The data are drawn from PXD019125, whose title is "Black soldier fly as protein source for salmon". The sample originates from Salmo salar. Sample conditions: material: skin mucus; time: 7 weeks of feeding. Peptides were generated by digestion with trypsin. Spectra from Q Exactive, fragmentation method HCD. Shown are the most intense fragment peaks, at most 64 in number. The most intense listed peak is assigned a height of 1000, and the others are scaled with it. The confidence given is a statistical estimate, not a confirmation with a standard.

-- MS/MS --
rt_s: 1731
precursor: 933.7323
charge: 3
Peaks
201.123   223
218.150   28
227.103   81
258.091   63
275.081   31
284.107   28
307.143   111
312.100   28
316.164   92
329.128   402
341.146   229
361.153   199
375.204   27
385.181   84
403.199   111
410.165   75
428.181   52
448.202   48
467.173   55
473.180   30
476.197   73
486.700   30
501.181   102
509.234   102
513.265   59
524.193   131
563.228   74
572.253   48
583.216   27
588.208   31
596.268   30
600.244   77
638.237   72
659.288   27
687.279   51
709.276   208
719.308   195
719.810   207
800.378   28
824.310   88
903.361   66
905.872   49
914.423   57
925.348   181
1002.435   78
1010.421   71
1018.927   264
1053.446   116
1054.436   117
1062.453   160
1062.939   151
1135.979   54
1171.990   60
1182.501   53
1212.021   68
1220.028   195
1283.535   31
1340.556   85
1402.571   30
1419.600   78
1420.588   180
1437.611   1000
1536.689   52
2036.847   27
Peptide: TVC[+57.0215]PAFSPENC[+57.0215]VPGTEKTDANGC[+57.0215]C[+57.0215]K, probability 99%
Modifications: carbamidomethylation on C3, carbamidomethylation on C11, carbamidomethylation on C23 and carbamidomethylation on C24
Molecular formula: C113H179N33O42S4
Mass error: -0.6 ppm
Share of listed intensity explained: 77%
Bonds covered: 18 of 24
Measured neutral mass: 2798.175 Da
Ion assignments: 307.143 is y2; 467.173 is y3; 524.193 is y4; 638.237 is y5; 709.276 is y6; 824.310 is y7; 925.348 is y8; 1053.446 is y9; 1283.535 is y11; 1340.556 is y12; 1437.611 is y13; 719.308 is y13++; 1536.689 is y14; 905.872 is y16++; 2036.847 is y18; 1018.927 is y18++; 1062.453 is y19++; 1135.979 is y20++; 1220.028 is y22++; 201.123 is b2; 361.153 is b3; 1419.600 is y13-H2O; 1420.588 is y13-NH3; 1010.421 is y18-NH3++; 227.103 is PE internal; 258.091 is C[+57.0215]P internal; 275.081 is NC[+57.0215] internal; 316.164 is PAF internal; 329.128 is C[+57.0215]PA internal; 341.146 is PEN internal; 403.199 is PAFS internal; 428.181 is SPEN internal; 476.197 is C[+57.0215]PAF internal; 513.265 is PGTEK internal; 600.244 is PENC[+57.0215]V internal; 719.810 is y13++ 13C